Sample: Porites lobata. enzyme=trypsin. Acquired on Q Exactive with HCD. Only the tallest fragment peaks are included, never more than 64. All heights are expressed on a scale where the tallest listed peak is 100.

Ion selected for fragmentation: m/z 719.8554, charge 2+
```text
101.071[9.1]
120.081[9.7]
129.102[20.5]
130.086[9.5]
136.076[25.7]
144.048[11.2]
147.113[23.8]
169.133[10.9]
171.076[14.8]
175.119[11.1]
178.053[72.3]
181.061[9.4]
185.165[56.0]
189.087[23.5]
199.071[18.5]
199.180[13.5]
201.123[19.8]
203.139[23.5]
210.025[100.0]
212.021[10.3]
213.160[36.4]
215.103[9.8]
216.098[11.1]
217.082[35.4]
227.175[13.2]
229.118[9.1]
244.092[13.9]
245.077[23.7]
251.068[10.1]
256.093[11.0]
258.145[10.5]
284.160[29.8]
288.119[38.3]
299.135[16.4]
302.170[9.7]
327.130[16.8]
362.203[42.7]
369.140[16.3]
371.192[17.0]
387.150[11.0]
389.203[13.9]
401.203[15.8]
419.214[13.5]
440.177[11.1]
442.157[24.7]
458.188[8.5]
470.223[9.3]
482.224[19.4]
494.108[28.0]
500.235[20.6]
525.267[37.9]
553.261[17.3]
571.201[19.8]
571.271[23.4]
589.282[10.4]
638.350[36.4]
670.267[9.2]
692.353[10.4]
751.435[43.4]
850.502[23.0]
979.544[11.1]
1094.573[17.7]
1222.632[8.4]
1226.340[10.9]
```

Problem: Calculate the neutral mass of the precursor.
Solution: Using (m/z − 1.00728) × 2, the mass is 1437.696 Da.

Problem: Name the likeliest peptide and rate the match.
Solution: ESGADEVILYSQK
P(correct): 0.99

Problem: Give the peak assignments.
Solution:
  147.11 y1
  362.20 y3
  525.27 y4
  638.35 y5
  751.44 y6
  850.50 y7
  979.54 y8
  1094.57 y9
  1222.63 y11
  217.08 b2
  129.10 y1-H2O
  130.09 y1-NH3
  258.15 y2-NH3
  199.07 b2-H2O
  256.09 b3-H2O
  327.13 b4-H2O
  442.16 b5-H2O
  571.20 b6-H2O
  670.27 b7-H2O
  189.09 a2
  216.10 int. SGA
  244.09 int. GAD
  101.07 imm Q
  136.08 imm Y

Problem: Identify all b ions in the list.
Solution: b2.

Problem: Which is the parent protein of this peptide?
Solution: Enoyl reductase (ER) domain-containing protein (PLOB_00000659, A0ABN8N596), residues 187 to 199.

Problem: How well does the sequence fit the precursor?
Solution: The theoretical m/z is 719.8566, which gives an error of -1.7 ppm.

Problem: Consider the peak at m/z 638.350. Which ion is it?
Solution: The peak at m/z 638.350 belongs to y5, i.e. the last 5 residues (LYSQK), charge 1+.